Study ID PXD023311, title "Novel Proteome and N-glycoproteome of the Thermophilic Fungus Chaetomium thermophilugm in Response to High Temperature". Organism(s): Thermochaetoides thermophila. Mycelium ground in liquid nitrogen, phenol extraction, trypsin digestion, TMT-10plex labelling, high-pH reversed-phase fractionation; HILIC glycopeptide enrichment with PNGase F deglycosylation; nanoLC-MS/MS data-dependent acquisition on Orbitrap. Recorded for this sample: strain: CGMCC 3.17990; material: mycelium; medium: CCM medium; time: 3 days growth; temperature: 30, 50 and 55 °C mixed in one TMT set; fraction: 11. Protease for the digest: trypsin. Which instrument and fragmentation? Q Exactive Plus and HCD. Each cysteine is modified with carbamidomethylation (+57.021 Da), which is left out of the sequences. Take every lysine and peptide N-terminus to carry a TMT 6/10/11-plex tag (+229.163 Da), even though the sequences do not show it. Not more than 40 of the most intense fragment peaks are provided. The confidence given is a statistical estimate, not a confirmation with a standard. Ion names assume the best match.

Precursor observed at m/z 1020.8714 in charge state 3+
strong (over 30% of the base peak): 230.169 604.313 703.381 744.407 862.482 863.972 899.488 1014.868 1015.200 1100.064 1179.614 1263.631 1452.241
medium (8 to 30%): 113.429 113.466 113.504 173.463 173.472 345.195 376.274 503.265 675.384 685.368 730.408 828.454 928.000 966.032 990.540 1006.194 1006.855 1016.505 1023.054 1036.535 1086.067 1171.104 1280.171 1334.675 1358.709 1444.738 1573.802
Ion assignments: y1 +K at 376.27, y6 at 862.48, y7 +Q at 990.54, y10 +GSE at 1263.63, y11 +A at 1334.68, y14 +PAA at 1573.80, y15²⁺ +K at 966.03, y16²⁺ +N at 1023.05, y19²⁺ +PSE at 1179.61, y23²⁺ at 1358.71, b1 +D at 345.20, b3 +GT at 503.27, b4 +T at 604.31, b5 +V at 703.38, b8 +PSE at 1016.51, b10²⁺ +NK at 744.41, b12²⁺ +PA at 828.45, b13²⁺ +A at 863.97, b14²⁺ +A at 899.49, b15²⁺ +G at 928.00, b18²⁺ +SEQ at 1100.06, y19-NH3²⁺ at 1171.10, b5-H2O at 685.37, a5 at 675.38, precursor-H2O³⁺ at 1014.87, precursor-NH3³⁺ at 1015.20, intact tag at 230.17
Suggested sequence: DGTTVPSENKPAAAGSEQPSSTNK, secure, 99%
Modified residues: only the fixed ones
Precursor error: -1.8 ppm
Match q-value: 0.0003
From protein: Alpha-1,2-mannosyltransferase-like protein (CTHT_0037130, G0S7Q1)
Residues: 46-69
Precursor neutral mass: 3059.592 Da
Residues whose order the peaks leave open: G2-T3, P6-E8, P11-A12, S16-E17, P19-N23